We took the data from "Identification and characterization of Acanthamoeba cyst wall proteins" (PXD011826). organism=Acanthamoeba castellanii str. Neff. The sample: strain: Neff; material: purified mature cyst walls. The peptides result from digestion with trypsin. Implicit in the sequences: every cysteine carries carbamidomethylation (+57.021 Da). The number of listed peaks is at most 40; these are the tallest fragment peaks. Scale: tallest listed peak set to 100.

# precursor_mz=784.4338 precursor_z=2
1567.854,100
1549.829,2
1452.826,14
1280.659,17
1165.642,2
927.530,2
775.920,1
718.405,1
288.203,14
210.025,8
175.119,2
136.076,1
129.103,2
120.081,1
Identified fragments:
175.119,y1 +R
288.203,y2 +I
927.530,y8
1452.826,y12
1165.642,b10
1280.659,b11 +D
718.405,y12-NH3++
775.920,prec-NH3++
1567.854,prec
What it could be:
* DQQRLPNLLSDIR, 90%
Molecular formula: C66H114N22O22 | Calculated mass: 1566.8478 Da | Intensity explained: 91% | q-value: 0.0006 | Organism: Acanthamoeba castellanii | Precursor neutral mass: 1566.853 Da